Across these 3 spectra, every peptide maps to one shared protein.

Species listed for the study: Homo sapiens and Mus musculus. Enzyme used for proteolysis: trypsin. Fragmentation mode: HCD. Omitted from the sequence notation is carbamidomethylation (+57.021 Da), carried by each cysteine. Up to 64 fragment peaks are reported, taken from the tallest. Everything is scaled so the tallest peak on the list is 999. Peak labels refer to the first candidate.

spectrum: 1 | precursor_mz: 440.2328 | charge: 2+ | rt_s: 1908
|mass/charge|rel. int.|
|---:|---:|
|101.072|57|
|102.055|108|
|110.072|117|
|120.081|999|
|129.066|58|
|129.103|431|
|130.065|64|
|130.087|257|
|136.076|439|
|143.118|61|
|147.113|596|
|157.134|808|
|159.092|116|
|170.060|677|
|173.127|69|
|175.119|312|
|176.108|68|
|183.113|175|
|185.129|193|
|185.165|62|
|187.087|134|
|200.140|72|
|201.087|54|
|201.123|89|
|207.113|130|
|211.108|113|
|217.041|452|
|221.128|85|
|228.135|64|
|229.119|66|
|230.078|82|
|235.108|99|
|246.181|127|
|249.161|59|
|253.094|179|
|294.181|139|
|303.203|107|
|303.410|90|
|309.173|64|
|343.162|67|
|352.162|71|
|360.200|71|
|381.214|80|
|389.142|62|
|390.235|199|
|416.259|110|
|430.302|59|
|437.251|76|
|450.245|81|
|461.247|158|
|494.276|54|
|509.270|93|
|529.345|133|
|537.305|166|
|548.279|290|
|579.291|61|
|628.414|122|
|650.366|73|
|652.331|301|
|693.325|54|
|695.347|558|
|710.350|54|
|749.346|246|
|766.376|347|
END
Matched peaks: 147.113 y1 +K | 246.181 y2 +V | 303.203 y3 +G | 390.235 y4 +S | 537.305 y5 +F | 652.331 y6 +D | 766.376 y7 +N | 228.135 b2 +LN | 343.162 b3 +D | 129.103 y1-H2O | 130.087 y1-NH3 | 749.346 y7-NH3 | 211.108 b2-NH3 | 200.140 a2 | 120.081 imm. F
Likeliest peptide: LNDFSGVK
Assignment confidence: 0.99
Competing matches: -

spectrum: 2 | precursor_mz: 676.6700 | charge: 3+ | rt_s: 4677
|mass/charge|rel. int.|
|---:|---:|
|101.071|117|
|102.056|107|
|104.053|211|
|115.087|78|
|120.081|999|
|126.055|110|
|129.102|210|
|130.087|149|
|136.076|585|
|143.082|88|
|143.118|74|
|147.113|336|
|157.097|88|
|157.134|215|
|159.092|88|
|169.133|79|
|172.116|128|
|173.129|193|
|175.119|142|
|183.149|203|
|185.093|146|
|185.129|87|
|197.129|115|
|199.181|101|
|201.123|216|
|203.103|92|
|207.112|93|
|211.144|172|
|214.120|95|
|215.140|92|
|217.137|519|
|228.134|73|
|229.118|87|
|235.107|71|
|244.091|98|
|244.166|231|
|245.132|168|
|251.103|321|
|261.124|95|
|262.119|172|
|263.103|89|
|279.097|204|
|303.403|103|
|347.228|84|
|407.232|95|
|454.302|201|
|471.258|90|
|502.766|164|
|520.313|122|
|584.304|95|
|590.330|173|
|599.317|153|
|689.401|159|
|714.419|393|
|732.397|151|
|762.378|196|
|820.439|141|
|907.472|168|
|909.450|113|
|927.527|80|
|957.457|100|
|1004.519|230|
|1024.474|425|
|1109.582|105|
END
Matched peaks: 147.113 y1 +K | 347.228 y3 +TV | 590.330 y5 +GW | 689.401 y6 +V | 820.439 y7 +M | 907.472 y8 +S | 1004.519 y9 +P | 502.766 y9^2+ | 185.129 b2 +AL | 599.317 b5 +REE | 762.378 b6 +Y | 909.450 b7 +F | 1024.474 b8 +D | 129.102 y1-H2O | 130.087 y1-NH3 | 157.134 a2 | 157.097 int VG | 173.129 int TV-CO | 185.093 int PS | 201.123 int TV | 235.107 int FD-CO | 263.103 int FD | 102.056 imm. E | 104.053 imm. M | 120.081 imm. F | 136.076 imm. Y | 159.092 imm. W
Likeliest peptide: ALREEYFDPSMVGWTVK
Assignment confidence: 0.99
Competing matches: -

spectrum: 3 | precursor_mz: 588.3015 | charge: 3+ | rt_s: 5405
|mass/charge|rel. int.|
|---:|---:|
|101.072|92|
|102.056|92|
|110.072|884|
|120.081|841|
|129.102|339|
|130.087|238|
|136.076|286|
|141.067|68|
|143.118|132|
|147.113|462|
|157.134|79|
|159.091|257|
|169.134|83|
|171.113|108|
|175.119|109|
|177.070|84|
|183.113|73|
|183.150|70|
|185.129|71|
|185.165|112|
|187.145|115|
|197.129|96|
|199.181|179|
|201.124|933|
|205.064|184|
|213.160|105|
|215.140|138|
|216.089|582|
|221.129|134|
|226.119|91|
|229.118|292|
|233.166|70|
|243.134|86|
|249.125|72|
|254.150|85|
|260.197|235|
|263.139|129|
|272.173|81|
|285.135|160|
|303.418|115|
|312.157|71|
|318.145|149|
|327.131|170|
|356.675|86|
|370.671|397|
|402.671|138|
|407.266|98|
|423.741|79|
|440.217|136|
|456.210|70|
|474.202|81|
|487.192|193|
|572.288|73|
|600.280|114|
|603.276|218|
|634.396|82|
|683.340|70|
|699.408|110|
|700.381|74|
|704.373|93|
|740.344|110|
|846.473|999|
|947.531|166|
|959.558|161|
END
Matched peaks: 147.113 y1 +K | 260.197 y2 +L | 407.266 y3 +F | 634.396 y5 +NL | 846.473 y7 +PD | 423.741 y7^2+ | 959.558 y8 +I | 205.064 b2 +M(ox)G | 318.145 b3 +L | 402.671 b7^2+ | 129.102 y1-H2O | 130.087 y1-NH3 | 141.067 b2-CH4SO | 254.150 b3-CH4SO | 456.210 b5-CH4SO | 603.276 b6-CH4SO | 177.070 a2 | 327.131 int PDN | 440.217 int IPDN | 487.192 int SDFH | 110.072 imm. H | 120.081 imm. F
Likeliest peptide: M(ox)GLSDFHIPDNLFLK
Assignment confidence: 0.99
Competing matches: -

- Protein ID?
  Apolipoprotein B-100 (Apob, E9Q414, Mus musculus).